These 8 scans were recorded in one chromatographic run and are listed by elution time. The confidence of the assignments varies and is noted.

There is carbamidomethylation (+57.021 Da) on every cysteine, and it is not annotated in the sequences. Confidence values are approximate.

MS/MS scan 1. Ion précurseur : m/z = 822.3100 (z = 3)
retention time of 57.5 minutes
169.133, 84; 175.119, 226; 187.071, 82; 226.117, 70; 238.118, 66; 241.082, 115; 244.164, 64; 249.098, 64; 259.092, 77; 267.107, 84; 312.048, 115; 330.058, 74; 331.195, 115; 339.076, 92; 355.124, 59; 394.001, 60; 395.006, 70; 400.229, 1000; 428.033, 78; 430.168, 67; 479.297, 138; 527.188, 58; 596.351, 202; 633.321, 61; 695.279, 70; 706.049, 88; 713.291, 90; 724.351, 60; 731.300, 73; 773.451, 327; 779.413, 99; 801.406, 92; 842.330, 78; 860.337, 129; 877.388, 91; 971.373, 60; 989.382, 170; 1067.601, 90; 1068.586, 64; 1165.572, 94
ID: EHYDSVEESS(ph)ESENS(ph)PVPQR
ID confidence: 0.40
Competing matches: EHYDSVEESSES(ph)ENS(ph)PVPQR (prob. 0.25); EHYDSVEES(ph)SESENS(ph)PVPQR (prob. 0.25)
Positional isomers that this scan does not fully resolve.
Matched peaks, taking the likeliest candidate: y1 175.119, int PQ 226.117, int EE-H2O 241.082, b2-H2O 249.098, int EE 259.092, b2 267.107, y3 400.229, b3 430.168, b4-H2O 527.188, y5 596.351, b6-H2O 713.291, b6 731.300, y7-H3PO4 779.413, b7-H2O 842.330, b7 860.337, y7 877.388, b8-H2O 971.373, b8 989.382

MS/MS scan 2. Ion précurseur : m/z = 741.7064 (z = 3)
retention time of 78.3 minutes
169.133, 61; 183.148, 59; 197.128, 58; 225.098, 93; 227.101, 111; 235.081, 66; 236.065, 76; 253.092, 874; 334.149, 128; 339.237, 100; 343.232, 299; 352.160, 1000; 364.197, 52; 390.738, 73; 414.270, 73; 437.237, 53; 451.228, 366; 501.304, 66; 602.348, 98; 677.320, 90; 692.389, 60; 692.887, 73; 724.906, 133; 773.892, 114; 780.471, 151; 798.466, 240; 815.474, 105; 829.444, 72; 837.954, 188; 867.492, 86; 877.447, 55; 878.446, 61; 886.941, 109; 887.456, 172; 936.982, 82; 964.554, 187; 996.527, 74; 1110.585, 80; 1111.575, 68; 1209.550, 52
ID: DHVVPEPLKNES(ph)PVTSAPVK
ID confidence: 0.99
Explained intensity: 79%
Matched peaks: int VP-CO 169.133, int VP 197.128, a2 225.098, int PE 227.101, b2-H2O 235.081, b2 253.092, b3-H2O 334.149, int PLK 339.237, y3 343.232, b3 352.160, y4 414.270, int PEPL 437.237, b4 451.228, y5 501.304, y6 602.348, b6 677.320, y14-H3PO4(2+) 724.906, y14(2+) 773.892, y8 798.466, y16-H3PO4(2+) 837.954, y9-H3PO4 867.492, y16(2+) 886.941, b8 887.456, y10-H3PO4 996.527, b10-H2O 1111.575

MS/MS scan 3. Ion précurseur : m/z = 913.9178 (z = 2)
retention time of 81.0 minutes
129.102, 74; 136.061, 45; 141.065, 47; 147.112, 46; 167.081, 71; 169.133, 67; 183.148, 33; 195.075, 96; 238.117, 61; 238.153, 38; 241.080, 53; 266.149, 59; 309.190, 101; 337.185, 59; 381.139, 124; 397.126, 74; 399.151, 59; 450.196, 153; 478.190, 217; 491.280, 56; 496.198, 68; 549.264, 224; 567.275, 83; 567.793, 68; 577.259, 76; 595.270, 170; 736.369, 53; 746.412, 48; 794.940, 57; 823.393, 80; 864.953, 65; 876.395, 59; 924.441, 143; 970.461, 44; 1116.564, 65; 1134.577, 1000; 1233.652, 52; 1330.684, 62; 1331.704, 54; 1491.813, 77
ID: EEAS(ph)PVPLTSNMGSTVK
ID confidence: 0.99
Explained intensity: 50%
Matched peaks: y1-H2O 129.102, y1 147.112, b2-H2O 241.080, b4-H3PO4 399.151, y5 491.280, b5-H3PO4 496.198, y11(2+) 567.793, b6-H3PO4 595.270, y7 736.369, y8 823.393, y9 924.441, y11-H2O 1116.564, y11 1134.577, y12 1233.652, y13 1330.684

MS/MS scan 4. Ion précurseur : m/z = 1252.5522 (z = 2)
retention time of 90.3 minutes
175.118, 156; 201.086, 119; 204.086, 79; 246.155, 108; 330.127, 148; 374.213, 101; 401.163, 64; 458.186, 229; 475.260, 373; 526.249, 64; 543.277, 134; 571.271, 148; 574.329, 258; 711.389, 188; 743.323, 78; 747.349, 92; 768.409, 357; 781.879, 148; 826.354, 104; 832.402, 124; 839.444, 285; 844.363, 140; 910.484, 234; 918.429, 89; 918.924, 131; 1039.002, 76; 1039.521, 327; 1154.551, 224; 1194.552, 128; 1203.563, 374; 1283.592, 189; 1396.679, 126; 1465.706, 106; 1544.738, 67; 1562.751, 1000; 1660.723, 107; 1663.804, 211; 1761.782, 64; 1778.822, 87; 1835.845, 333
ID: AEEAGIGDTPS(ph)LEDEAAGHVTQAR
ID confidence: 0.99
Explained intensity: 94%
Matched peaks: y1 175.118, b2 201.086, y2 246.155, b3 330.127, y3 374.213, b4 401.163, b5 458.186, y4 475.260, a6 543.277, b6 571.271, y5 574.329, y6 711.389, b8 743.323, y7 768.409, y15-H3PO4(2+) 781.879, b9-H2O 826.354, y16-H3PO4(2+) 832.402, y8 839.444, b9 844.363, y9 910.484, y18-H3PO4(2+) 918.429, y18-H3PO4(2+) iso1 918.924, y21-H3PO4(2+) 1039.002, y10 1039.521, y11 1154.551, prec-H3PO4(2+) 1203.563, y12 1283.592, y13 1396.679, y14-H3PO4 1465.706, y15-H3PO4 1562.751, y15 1660.723, y16-H3PO4 1663.804, y16 1761.782, y17-H3PO4 1778.822, y18-H3PO4 1835.845

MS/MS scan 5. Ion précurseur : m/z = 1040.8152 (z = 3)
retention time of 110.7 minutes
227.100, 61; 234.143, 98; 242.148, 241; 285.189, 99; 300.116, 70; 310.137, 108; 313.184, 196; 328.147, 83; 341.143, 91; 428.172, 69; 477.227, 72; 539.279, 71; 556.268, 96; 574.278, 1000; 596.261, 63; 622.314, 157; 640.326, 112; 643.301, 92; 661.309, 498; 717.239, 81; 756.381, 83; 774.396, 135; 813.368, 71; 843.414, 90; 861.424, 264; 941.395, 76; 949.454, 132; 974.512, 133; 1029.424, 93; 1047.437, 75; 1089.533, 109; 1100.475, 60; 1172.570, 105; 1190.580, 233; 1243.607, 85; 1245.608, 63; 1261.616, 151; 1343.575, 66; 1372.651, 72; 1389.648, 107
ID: AGLAPETPET(ph)PAGASETAQATDLSLSPGGESK
ID confidence: 0.85
Competing matches: AGLAPET(ph)PETPAGASETAQATDLSLSPGGESK (prob. 0.10)
Positional isomers that this scan does not fully resolve.
Explained intensity: 90%
Matched peaks, taking the likeliest candidate: int PE 227.100, y2 234.143, b3 242.148, a4 285.189, int PET-H2O 310.137, b4 313.184, int PET 328.147, int PGGE 341.143, int PGGES 428.172, y5 477.227, b6 539.279, y6-H2O 556.268, y6 574.278, b7-H2O 622.314, b7 640.326, y7-H2O 643.301, y7 661.309, y8-H2O 756.381, y8 774.396, y9-H2O 843.414, y9 861.424, b10-H3PO4 949.454, y10 974.512, b10-H2O 1029.424, b10 1047.437, y11 1089.533, y12-H2O 1172.570, y12 1190.580, y13-H2O 1243.607, b14-H3PO4 1245.608, y13 1261.616, b14 1343.575, y14-NH3 1372.651

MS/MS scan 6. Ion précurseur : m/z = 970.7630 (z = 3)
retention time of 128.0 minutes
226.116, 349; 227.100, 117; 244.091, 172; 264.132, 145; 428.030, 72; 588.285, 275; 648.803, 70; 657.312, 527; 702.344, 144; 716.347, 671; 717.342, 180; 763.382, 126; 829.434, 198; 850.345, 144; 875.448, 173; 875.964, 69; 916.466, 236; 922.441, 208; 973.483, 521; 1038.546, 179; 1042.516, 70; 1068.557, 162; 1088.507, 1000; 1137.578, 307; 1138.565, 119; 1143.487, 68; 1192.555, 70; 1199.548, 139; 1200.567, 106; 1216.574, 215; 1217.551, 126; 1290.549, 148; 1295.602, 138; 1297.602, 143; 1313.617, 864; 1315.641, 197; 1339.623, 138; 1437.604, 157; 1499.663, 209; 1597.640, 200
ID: DSS(ph)PPGPRPTAFFCPQDGSLGAGGPAMR
ID confidence: 0.60
Competing matches: DS(ph)SPPGPRPTAFFCPQDGSLGAGGPAMR (prob. 0.25); something unlisted (prob. 0.15)
Positional isomers that this scan does not fully resolve.
Matched peaks, taking the likeliest candidate: int PQ 226.116, int QD 244.091, y6 588.285, y14-NH3(2+) 648.803, y14(2+) 657.312, y8 716.347, y9 829.434, y10 916.466, y11 973.483, y12 1088.507, b11 1143.487, b12-H3PO4 1192.555, y13-NH3 1199.548, y13 1216.574, b12 1290.549, y14-H2O 1295.602, y14 1313.617, b13-H3PO4 1339.623, b13 1437.604, b14-H3PO4 1499.663, b14 1597.640

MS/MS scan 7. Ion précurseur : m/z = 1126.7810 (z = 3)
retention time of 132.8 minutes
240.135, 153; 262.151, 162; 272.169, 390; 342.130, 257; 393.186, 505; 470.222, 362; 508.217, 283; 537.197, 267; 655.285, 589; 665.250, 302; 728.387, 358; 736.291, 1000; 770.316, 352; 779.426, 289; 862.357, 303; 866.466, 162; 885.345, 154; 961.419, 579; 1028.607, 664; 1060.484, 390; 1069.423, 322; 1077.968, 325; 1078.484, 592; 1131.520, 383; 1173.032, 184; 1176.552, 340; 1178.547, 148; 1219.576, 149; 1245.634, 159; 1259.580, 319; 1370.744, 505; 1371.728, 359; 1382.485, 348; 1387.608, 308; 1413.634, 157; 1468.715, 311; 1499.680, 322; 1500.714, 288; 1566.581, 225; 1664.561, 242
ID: GYSSLDQSPDEKPLVALDT(ph)DS(ph)DDDFDMSR
ID confidence: 0.25
Competing matches: GYSS(ph)LDQS(ph)PDEKPLVALDTDSDDDFDMSR (prob. 0.10); GYSSLDQS(ph)PDEKPLVALDT(ph)DSDDDFDMSR (prob. 0.10); GYSSLDQS(ph)PDEKPLVALDTDS(ph)DDDFDMSR (prob. 0.05); something unlisted (prob. 0.50)
Positional isomers that this scan does not fully resolve.
Matched peaks, taking the likeliest candidate: y2 262.151, int PDE 342.130, y3 393.186, int PDEK 470.222, y4 508.217, y5 655.285, y6 770.316, y7 885.345, b13-NH3 1387.608, b14-H2O 1499.680, y14-H3PO4 1664.561

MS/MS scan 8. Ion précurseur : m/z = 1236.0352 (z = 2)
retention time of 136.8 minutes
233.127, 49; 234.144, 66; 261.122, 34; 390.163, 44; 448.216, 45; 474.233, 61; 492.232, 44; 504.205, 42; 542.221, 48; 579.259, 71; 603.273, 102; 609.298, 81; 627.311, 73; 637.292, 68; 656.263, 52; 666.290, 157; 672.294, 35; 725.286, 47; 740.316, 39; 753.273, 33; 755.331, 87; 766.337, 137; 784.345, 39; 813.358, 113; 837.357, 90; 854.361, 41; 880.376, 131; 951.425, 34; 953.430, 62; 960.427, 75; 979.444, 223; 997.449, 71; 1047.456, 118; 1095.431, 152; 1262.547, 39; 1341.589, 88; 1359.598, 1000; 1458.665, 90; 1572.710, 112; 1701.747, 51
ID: QITS(ph)PYENVPSQSFFSSEESK
ID confidence: 0.85
Competing matches: QIT(ph)SPYENVPSQSFFSSEESK (prob. 0.10)
Positional isomers that this scan does not fully resolve.
Explained intensity: 62%
Matched peaks, taking the likeliest candidate: int PY-CO 233.127, y2 234.144, int PY 261.122, int PYE 390.163, y4 492.232, int PYEN 504.205, y5 579.259, int PYENV 603.273, y6 666.290, y7 813.358, y8 960.427, y9 1047.456, b9-NH3 1095.431, y11 1262.547, y12-H2O 1341.589, y12 1359.598, y13 1458.665, y14 1572.710, y15 1701.747

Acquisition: The study covers Macaca mulatta and Rattus norvegicus. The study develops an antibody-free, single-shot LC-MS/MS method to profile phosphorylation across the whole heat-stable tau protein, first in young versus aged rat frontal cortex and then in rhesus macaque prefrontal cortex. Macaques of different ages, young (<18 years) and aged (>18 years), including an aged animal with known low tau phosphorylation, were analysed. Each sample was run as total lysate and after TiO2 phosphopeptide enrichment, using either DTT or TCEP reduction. Heat-stable (boiled, high salt, beta-mercaptoethanol) brain lysate; DTT or TCEP reduction, iodoacetamide alkylation, trypsin digestion, C18 desalting; total or TiO2-enriched phosphopeptides; nanoAcquity C18 140 min gradient, Q Exactive Plus, top-20 DDA HCD. The sample: material: dorsolateral prefrontal cortex; time: 25.3 years of age; age group: aged; extract: heat-stable fraction, TiO2 phosphopeptide enrichment. Enzyme: trypsin.